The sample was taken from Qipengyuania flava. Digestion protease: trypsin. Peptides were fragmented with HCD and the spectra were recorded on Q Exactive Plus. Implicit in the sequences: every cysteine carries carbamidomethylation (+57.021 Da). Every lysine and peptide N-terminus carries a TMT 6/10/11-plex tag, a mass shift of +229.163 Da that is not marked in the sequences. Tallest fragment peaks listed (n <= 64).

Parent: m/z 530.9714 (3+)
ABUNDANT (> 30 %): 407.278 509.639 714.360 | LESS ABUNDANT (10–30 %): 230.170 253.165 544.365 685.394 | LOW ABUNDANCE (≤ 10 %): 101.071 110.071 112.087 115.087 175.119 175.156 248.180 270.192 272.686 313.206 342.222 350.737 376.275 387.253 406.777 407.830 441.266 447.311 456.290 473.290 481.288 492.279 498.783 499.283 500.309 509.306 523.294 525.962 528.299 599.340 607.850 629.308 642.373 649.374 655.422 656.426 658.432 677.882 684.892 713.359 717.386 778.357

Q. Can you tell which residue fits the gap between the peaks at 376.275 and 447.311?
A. The observed gap, 71.036, agrees with the residue mass of alanine (A), 71.037.

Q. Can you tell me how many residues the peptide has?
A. 10 residues long.

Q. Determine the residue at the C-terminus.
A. K = lysine.

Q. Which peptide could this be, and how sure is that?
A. M(ox)QSADIRPAK (99%)

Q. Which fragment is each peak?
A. 376.275 y1 +K, 447.311 y2 +A, 544.365 y3 +P, 272.686 y3++, 350.737 y4++ +R, 407.278 y5++ +I, 500.309 y7++ +AD, 607.850 y9++ +QS, 778.357 b5, 342.222 y4-NH3++, 599.340 y9-NH3++, 441.266 b2-CH4SO, 528.299 b3-CH4SO, 714.360 b5-CH4SO, 509.639 precursor-CH4SO+++, 270.192 internal-IR, 101.071 Q immonium, 112.087 R-NH3 immonium, 230.170 intact tag